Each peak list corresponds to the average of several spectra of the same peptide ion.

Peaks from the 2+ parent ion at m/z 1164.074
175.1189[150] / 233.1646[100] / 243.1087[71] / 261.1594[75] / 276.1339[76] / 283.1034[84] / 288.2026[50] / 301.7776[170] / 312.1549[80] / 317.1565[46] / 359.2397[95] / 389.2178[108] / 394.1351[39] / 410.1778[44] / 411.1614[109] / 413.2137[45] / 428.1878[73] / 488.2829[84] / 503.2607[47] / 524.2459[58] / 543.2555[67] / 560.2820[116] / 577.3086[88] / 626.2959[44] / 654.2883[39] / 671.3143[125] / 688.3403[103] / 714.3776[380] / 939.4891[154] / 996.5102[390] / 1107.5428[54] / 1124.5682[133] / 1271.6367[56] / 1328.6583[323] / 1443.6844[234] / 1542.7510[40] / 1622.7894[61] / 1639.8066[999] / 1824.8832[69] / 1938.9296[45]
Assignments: y1 +R = 175.1189 | y2 +I = 288.2026 | y3 +A = 359.2397 | y4 +E = 488.2829 | y6 +PE = 714.3776 | y8 +PQ = 939.4891 | y9 +G = 996.5102 | y10 +Q = 1124.5682 | y11 +F = 1271.6367 | y12 +G = 1328.6583 | y13 +D = 1443.6844 | y14 +V = 1542.7510 | y15 +P = 1639.8066 | y17 +GQ = 1824.8832 | y18 +N = 1938.9296 | b2 +LF = 261.1594 | b3 +Q = 389.2178 | b4 +N = 503.2607 | b5 +G = 560.2820 | b6 +Q = 688.3403 | y15-NH3 = 1622.7894 | b5-NH3 = 543.2555 | b6-NH3 = 671.3143 | a2 = 233.1646 | int. QN = 243.1087 | int. FQ = 276.1339 | int. PVD = 312.1549 | int. QNGQ = 428.1878
Ranked matches:
  LFQNGQPVDGFQGPQPEEAIR: 99%
PTMs: none; Cleavages seen: 17 of 20; From protein: Chaperedoxin (cnoX, P77395); Location: 83-103; Species: Escherichia coli; Order taken from the database: L1-F2, P14-Q15, P16-E17

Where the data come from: Origin (species): Escherichia coli. Note that fragmentation was by HCD.